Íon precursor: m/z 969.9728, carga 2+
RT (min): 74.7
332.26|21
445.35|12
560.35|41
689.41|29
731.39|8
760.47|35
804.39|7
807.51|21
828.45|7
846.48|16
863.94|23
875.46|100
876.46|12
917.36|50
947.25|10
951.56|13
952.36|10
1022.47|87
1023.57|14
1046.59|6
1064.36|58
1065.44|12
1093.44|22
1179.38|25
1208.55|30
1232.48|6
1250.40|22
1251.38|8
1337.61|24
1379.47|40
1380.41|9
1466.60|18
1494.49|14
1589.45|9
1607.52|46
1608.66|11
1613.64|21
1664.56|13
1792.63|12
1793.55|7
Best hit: VLIFEEDAFDAEDIGGAK (almost certain)
Chemical formula: C87H131N19O31 | Monoisotopic mass: 1937.9258 Da | Error: +2.7 ppm | Explained intensity: 95% | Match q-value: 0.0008 | Protein's organism: Magallana gigas | Order taken from the database: V1-L2, G16-A17
Assigned peaks:
332.26|21 y4
445.35|12 y5 or a4
560.35|41 y6
689.41|29 y7
731.39|8 b6
760.47|35 y8
804.39|7 ?
807.51|21 y15++
828.45|7 b7-H2O
846.48|16 b7
863.94|23 y16++
875.46|100 y9
876.46|12 y9 isotope
917.36|50 b8
947.25|10 ?
951.56|13 ?
952.36|10 ?
1022.47|87 y10
1023.57|14 y10 isotope
1046.59|6 b9-H2O
1064.36|58 b9
1065.44|12 b9 isotope
1093.44|22 y11
1179.38|25 b10
1208.55|30 y12
1232.48|6 b11-H2O
1250.40|22 b11
1251.38|8 b11 isotope
1337.61|24 y13
1379.47|40 b12
1380.41|9 b12 isotope
1466.60|18 y14
1494.49|14 b13
1589.45|9 ?
1607.52|46 b14
1608.66|11 b14 isotope
1613.64|21 y15
1664.56|13 b15
1792.63|12 b17
1793.55|7 b17 isotope

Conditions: Sample source (organism): Magallana gigas. The proteins were cleaved with trypsin. The fragmentation method was CID. Fragment m/z values are accurate only to about 0.5.